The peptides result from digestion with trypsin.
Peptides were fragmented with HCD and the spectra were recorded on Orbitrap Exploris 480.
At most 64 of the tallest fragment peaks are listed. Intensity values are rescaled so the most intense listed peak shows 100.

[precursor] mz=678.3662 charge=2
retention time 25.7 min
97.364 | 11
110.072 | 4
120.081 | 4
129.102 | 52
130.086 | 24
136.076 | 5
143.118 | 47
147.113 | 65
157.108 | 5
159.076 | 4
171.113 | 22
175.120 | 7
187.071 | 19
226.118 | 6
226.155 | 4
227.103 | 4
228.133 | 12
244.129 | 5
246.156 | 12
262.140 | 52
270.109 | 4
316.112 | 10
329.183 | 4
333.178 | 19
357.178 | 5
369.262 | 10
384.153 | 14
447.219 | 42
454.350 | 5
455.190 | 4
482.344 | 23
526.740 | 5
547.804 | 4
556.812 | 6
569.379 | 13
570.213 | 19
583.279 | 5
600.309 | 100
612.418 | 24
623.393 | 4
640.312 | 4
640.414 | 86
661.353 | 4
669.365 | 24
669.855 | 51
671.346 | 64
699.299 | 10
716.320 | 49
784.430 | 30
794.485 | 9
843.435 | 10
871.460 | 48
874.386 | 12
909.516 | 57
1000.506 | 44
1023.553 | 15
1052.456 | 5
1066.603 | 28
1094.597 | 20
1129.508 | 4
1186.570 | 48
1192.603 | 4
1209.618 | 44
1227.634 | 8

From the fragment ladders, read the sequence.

The precursor has m/z 678.3662 and charge 2+, which gives a neutral mass of 1354.718 Da.

y series, read from the C-terminus, starting from water plus a proton (19.018):
y1 147.113: +128.095 = K
y2 262.140: +115.027 = D
y3 333.178: +71.038 = A
y4 447.219: +114.041 = N
y? 716.320: +269.101 = an unresolved gap
y? 874.386: +158.066 = perhaps A + S, or G + T (order unknown)
Remaining mass between the last y ion and MH+: 481.34 = an unresolved gap

b ions in order from the N-terminus, measured from a proton (1.007):
b? 369.262: +368.255 = an unresolved gap
b? 482.344: +113.082 = L/I
b? 569.379: +87.035 = S
b? 640.414: +71.035 = A
b? 794.485: +154.071 = perhaps G + P (order unknown)
b? 909.516: +115.031 = D
b? 1023.553: +114.037 = N
b? 1094.597: +71.044 = A
b? 1209.618: +115.021 = D
Last b -> MH+ - H2O (whole peptide): 128.10 = K

So far the sequence reads <gap 368.255>LSA<gap 154.071>DNADK, with masses in place of the unread parts. L = Leu or Ile.

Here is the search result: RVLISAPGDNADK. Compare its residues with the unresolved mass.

368.255 = RVL (calculated 368.254)
154.071 = PG (calculated 154.074)
Total: 1354.720 Da calculated, 1354.718 Da from the precursor.

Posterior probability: 99%
Explained peaks: y(1)-H2O at 129.102, y(1)-NH3 at 130.086, y(1) at 147.113, int SA at 159.076, int AD at 187.071, int APG at 226.118, y(2)-H2O at 244.129, y(2) at 262.140, int PGD at 270.109, y(3) at 333.178, b(3) at 369.262, int PGDN at 384.153, y(4) at 447.219, a(4) at 454.350, int PGDNA at 455.190, b(4) at 482.344, b(11)^2 at 547.804, b(5) at 569.379, int PGDNAD at 570.213, y(12)^2 at 600.309, a(6) at 612.418, b(6)-NH3 at 623.393, b(6) at 640.414, parent-H2O^2 at 669.365, parent-NH3^2 at 669.855, y(7)-NH3 at 699.299, y(7) at 716.320, b(8) at 794.485, y(9) at 874.386, b(9) at 909.516, b(10) at 1023.553, a(11) at 1066.603, b(11) at 1094.597, b(12)-NH3 at 1192.603, b(12) at 1209.618